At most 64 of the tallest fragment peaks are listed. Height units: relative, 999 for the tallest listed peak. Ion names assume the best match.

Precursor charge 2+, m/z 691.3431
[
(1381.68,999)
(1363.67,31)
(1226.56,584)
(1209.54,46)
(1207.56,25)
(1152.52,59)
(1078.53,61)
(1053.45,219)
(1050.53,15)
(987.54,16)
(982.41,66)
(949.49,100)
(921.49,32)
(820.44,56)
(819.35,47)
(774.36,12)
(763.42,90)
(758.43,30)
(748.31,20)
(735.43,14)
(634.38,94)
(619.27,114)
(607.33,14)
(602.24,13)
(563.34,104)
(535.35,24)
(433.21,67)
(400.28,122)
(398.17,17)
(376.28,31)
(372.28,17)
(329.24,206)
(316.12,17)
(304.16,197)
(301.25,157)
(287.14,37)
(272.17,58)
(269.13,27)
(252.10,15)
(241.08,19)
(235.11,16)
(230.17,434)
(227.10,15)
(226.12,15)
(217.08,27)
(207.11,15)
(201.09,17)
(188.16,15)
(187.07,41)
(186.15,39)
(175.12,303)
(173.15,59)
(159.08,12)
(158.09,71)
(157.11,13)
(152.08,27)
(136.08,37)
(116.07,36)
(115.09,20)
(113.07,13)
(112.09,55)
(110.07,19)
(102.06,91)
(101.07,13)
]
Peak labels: 102.06 [imm E] | 112.09 [imm R-NH3] | 136.08 [imm Y] | 157.11 [y1-H2O] | 158.09 [y1-NH3] | 159.08 [int. EG-CO] | 175.12 [y1] | 187.07 [int. EG] | 201.09 [int. AE] | 207.11 [int. AY-CO] | 230.17 [tag ion] | 235.11 [int. AY] | 287.14 [y2-NH3] | 301.25 [a1] | 304.16 [y2] | 316.12 [int. EGE] | 329.24 [b1] | 372.28 [a2] | 400.28 [b2] | 433.21 [y3] | 535.35 [a3] | 563.34 [b3] | 602.24 [y5-NH3] | 619.27 [y5] | 634.38 [b4] | 735.43 [a5] | 748.31 [y6] | 763.42 [b5] | 819.35 [y7] | 820.44 [b6] | 921.49 [a7] | 949.49 [b7] | 982.41 [y8] | 1050.53 [a8] | 1053.45 [y9] | 1078.53 [b8] | 1381.68 [p]
Proposed peptide: (+229.16)-VAYAEGEEER - firm
Chemical formula: C56[13C]4H93N14[15N]O22
Precursor mass error: -0.6 ppm
Share of listed intensity explained: 76%
Cleavages seen: 9 of 9
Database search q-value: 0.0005
Protein: Malic enzyme (NADP) (maeB, Q0KCX7)
Location: 460-469
Organism: Cupriavidus necator
Neutral mass: 1380.672 Da
Order taken from the database: none

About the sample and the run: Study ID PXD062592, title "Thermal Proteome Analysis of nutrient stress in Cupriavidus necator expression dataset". Derived from Cupriavidus necator H16. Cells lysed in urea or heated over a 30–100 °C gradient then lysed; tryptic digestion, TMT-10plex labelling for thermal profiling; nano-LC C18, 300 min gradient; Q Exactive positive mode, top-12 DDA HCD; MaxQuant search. Recorded for this sample: strain: H16; material: cells. The proteins had been digested by trypsin. Run on Q Exactive. Charge deconvolution was applied to those fragments whose charge was readable.